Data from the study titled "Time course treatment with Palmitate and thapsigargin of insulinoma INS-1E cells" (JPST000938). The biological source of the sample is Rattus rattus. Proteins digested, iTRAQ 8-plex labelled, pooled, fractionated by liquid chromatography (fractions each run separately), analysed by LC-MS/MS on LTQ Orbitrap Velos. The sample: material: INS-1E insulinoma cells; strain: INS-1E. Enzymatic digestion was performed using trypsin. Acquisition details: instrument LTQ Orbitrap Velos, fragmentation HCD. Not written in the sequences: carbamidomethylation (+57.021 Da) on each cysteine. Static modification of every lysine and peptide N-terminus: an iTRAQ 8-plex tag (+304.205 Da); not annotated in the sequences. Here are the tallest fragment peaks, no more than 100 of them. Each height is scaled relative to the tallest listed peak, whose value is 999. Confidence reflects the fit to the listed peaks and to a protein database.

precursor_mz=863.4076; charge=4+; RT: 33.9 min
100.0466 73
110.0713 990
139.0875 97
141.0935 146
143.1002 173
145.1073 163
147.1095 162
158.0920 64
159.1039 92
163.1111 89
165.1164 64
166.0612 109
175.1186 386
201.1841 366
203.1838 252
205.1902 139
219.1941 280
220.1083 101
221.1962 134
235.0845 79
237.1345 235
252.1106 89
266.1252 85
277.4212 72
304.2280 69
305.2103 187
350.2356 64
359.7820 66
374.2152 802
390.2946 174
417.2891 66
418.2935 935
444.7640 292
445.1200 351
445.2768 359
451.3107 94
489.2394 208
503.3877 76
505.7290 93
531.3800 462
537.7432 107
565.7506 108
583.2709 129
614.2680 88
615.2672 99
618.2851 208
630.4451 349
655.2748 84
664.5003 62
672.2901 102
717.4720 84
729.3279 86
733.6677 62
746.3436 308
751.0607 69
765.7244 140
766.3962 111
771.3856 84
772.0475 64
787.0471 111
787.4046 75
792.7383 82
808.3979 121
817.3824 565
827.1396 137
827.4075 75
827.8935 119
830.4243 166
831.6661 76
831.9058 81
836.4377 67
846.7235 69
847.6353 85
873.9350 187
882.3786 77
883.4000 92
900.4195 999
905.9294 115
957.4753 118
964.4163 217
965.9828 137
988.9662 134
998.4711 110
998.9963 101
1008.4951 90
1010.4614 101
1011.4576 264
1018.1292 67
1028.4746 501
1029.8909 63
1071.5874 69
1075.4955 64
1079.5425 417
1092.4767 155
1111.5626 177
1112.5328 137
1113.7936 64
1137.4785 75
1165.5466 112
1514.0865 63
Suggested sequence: LLVSM[+15.9949]CQGNRDESPSINHQM[+15.9949]AQEDAQR
Reliability: 99%
Mods: oxidation on M5 and oxidation on M20
Elemental formula: C131[13C]7H228N45[15N]O51S3
Mass error: -0.5 ppm
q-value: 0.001
Source protein: Annexin (Anxa7, F7F6D1)
Protein positions: 331-357
Measured neutral mass: 3449.601 Da
Matched peaks: 900.4195 y8-CH4SO, 110.0713 imm H, 418.2935 b1, 374.2152 y3, 817.3824 y7, 1028.4746 y9-CH4SO, 531.3800 b2, 175.1186 y1, 630.4451 b3, 746.3436 y6, 964.4163 y8, 489.2394 y4, 618.2851 y5, 305.2103 intact tag, 1111.5626 b17++, 390.2946 a1, 1092.4767 y9, 988.9662 b15-H2O++, 583.2709 y10-CH4SO++, 905.9294 b13++, 1165.5466 y10-CH4SO, 787.0471 b18+++, 537.7432 y9-H2O++, 672.2901 y11++, 615.2672 y10++, 252.1106 NH internal, 729.3279 y6-NH3, 266.1252 HQ internal, 717.4720 b4, 503.3877 a2, 158.0920 y1-NH3